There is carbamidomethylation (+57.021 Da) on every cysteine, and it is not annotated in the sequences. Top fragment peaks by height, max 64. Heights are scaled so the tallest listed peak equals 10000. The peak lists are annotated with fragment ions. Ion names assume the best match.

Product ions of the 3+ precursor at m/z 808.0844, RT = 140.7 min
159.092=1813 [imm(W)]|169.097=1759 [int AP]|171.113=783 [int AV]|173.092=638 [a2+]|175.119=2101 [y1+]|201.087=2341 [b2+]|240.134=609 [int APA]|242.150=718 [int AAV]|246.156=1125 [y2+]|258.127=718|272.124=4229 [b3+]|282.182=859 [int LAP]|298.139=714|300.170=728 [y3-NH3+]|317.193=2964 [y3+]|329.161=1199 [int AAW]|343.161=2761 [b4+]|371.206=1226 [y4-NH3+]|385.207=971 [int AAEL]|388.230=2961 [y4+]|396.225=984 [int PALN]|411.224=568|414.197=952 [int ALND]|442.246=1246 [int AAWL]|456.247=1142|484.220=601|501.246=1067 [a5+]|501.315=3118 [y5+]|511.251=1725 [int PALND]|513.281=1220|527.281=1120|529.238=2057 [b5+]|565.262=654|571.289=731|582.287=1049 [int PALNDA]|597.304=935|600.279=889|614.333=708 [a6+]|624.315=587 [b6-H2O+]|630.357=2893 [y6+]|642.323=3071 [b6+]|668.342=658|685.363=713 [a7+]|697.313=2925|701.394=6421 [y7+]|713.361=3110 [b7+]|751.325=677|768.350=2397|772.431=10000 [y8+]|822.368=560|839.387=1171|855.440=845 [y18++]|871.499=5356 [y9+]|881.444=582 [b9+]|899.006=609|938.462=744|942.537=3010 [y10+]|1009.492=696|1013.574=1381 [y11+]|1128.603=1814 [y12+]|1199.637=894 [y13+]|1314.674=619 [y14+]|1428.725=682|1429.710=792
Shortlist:
1) AEAAWLAPALNDADAAVAAELAAAR (prob. 0.99)
Modified residues: none; Chemical formula: C106H168N30O35; Calculated monoisotopic mass: 2421.2288 Da; Error: +1.0 ppm; Intensity explained: 80%; Bond coverage: 21 of 24; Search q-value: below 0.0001

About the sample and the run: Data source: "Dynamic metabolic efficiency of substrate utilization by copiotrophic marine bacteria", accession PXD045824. The study covers Alteromonas macleodii and Ruegeria pomeroyi DSS-3. Conditions of this sample: strain: DSS-3; material: cells; medium: acetate. The proteins underwent trypsin digestion. Acquisition instrument: Orbitrap Fusion.